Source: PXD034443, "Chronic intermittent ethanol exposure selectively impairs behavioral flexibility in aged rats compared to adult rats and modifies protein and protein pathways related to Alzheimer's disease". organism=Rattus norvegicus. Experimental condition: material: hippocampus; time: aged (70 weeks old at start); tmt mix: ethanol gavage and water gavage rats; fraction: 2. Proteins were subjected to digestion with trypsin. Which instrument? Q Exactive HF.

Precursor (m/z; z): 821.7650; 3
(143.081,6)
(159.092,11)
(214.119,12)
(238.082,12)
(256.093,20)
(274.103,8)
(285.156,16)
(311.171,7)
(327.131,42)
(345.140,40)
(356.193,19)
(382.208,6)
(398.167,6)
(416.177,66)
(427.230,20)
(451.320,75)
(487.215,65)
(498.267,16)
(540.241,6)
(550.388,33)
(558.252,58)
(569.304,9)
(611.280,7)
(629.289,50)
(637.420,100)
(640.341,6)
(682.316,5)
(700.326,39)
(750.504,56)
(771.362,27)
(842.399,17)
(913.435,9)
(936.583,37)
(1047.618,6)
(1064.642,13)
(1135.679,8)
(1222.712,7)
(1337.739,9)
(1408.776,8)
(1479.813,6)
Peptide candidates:
- (ac)-GSSAAAAAAAAAAAADSAQWLSVK(tmtpro) (prob. 0.99)
Chemical formula: C100[13C]7H172N28[15N]2O36 | Precursor error: +0.2 ppm | Bond coverage: 21 of 23 | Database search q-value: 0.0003
Ions assigned: 637.420 (y3); 451.320 (y1); 416.177 (b5); 487.215 (b6); 558.252 (b7); 750.504 (y4); 629.289 (b8); 327.131 (b4-H2O); 345.140 (b4); 700.326 (b9); 936.583 (y5); 550.388 (y2); 771.362 (b10); 256.093 (b3-H2O); 842.399 (b11); 285.156 (internal AAAA); 1064.642 (y6); 214.119 (internal AAA); 159.092 (immonium W); 1337.739 (y9); 913.435 (b12); 1408.776 (y10); 1135.679 (y7); 274.103 (b3); 1222.712 (y8); 611.280 (b8-H2O); 540.241 (b7-H2O); 398.167 (b5-H2O); 1047.618 (y6-NH3); 1479.813 (y11); 143.081 (internal AA); 682.316 (b9-H2O)